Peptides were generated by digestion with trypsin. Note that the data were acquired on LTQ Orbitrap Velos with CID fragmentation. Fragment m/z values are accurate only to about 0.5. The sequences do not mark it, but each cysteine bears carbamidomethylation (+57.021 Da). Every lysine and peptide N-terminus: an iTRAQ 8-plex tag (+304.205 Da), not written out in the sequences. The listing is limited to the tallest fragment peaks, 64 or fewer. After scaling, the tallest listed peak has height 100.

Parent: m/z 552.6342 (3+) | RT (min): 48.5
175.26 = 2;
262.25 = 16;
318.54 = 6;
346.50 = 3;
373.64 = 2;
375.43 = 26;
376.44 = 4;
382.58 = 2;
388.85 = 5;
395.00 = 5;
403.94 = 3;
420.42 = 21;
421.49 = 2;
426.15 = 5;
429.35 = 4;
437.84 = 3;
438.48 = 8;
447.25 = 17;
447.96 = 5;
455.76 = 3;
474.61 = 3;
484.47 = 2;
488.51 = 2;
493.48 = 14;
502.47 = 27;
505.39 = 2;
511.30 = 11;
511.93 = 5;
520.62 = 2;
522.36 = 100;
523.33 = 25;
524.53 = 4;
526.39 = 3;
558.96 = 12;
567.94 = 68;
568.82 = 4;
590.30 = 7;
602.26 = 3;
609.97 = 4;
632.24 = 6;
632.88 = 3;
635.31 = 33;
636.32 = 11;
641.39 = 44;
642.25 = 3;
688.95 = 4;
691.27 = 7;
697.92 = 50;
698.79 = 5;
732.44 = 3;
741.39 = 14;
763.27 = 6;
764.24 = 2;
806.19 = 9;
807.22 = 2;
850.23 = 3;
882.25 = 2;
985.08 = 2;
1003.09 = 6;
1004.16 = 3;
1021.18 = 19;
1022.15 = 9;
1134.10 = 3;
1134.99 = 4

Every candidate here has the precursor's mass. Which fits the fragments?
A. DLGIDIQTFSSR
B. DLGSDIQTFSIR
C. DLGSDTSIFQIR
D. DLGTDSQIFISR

Option D.

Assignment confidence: 99%
Peaks accounted for: 175.26 [y1] | 262.25 [y2] | 375.43 [y3] | 376.44 [y3 isotope] | 420.42 [b1] | 421.49 [b1 isotope] | 438.48 [b6-18^2+] | 447.25 [b6^2+] | 502.47 [b7-18^2+] | 511.30 [b7^2+] | 522.36 [y4] | 523.33 [y4 isotope] | 558.96 [b8-18^2+] | 567.94 [b8^2+] | 590.30 [b3] | 635.31 [y5] | 636.32 [y5 isotope] | 641.39 [b9^2+] | 691.27 [b4] | 697.92 [b10^2+] | 741.39 [b11^2+] | 763.27 [y6] | 764.24 [y6 isotope] | 806.19 [b5] | 807.22 [b5 isotope]